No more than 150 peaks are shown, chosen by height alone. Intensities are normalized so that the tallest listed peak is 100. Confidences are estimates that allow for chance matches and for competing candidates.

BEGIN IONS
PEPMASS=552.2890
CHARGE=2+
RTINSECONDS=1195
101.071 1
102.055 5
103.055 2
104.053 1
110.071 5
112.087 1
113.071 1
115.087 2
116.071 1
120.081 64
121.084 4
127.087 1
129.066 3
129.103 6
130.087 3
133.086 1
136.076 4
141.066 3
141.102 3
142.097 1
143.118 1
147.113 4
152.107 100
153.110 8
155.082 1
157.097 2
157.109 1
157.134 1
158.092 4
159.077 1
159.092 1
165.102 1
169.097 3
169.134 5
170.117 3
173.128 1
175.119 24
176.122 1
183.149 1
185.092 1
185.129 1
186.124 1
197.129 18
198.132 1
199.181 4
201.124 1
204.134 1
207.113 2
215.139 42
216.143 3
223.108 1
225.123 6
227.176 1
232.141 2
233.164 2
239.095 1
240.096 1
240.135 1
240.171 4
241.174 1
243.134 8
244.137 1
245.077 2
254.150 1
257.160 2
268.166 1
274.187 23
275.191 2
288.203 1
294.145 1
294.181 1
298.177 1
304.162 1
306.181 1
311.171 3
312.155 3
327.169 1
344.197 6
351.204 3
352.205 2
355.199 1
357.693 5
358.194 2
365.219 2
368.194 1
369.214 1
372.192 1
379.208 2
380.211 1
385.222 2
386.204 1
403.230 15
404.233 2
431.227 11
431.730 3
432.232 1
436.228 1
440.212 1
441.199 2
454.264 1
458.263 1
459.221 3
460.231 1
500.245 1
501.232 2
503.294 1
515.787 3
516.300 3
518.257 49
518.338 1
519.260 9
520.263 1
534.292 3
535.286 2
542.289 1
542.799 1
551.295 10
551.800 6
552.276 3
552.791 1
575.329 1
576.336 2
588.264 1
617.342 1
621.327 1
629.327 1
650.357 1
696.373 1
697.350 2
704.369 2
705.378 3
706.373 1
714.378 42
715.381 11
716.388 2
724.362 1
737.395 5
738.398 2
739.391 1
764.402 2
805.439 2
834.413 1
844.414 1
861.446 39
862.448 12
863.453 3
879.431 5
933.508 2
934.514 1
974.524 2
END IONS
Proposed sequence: ELFK[Crotonyl]DEVR (99%)
PTMs: crotonylation on K4; Chemical formula: C50H78N12O16; Mass error: -2.2 ppm; Bond coverage: 7 of 7; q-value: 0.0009; Protein match: GMP synthase [glutamine-hydrolyzing] (guaA, P64295); Protein positions: 378-385; Neutral mass: 1102.563 Da; Order not fixed by the main ion series: none
Fragment assignments: 175.119 -> y(1), 274.187 -> y(2), 403.230 -> y(3), 518.257 -> y(4), 714.378 -> y(5), 357.693 -> y(5)++, 861.446 -> y(6), 431.227 -> y(6)++, 974.524 -> y(7), 243.134 -> b(2), 157.109 -> y(1)-H2O, 158.092 -> y(1)-NH3, 257.160 -> y(2)-NH3, 385.222 -> y(3)-H2O, 386.204 -> y(3)-NH3, 500.245 -> y(4)-H2O, 501.232 -> y(4)-NH3, 696.373 -> y(5)-H2O, 697.350 -> y(5)-NH3, 844.414 -> y(6)-NH3, 225.123 -> b(2)-H2O, 372.192 -> b(3)-H2O, 102.055 -> a(1), 215.139 -> a(2), 245.077 -> internal DE, 312.155 -> internal K[Crotonyl]D, 344.197 -> internal FK[Crotonyl], 441.199 -> internal K[Crotonyl]DE, 459.221 -> internal FK[Crotonyl]D, 588.264 -> internal FK[Crotonyl]DE, 112.087 -> immonium R-NH3, 120.081 -> immonium F, 121.084 -> immonium F M+1, 176.122 -> y(1) M+1, 216.143 -> a(2) M+1, 244.137 -> b(2) M+1, 275.191 -> y(2) M+1, 358.194 -> y(5)++ M+1, 404.233 -> y(3) M+1, 431.730 -> y(6)++ M+1, 432.232 -> y(6)++ M+2, 519.260 -> y(4) M+1, 520.263 -> y(4) M+2, 715.381 -> y(5) M+1, 716.388 -> y(5) M+2, 862.448 -> y(6) M+1, 863.453 -> y(6) M+2

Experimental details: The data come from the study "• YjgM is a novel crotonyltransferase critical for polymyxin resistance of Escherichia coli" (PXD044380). The sample analysed here came from Escherichia coli. The sample: material: whole-cell protein; genotype: wild type; extract: crotonyl-lysine peptide enrichment. Digestion was done with trypsin. The instrument was Q Exactive, and the fragmentation method was HCD.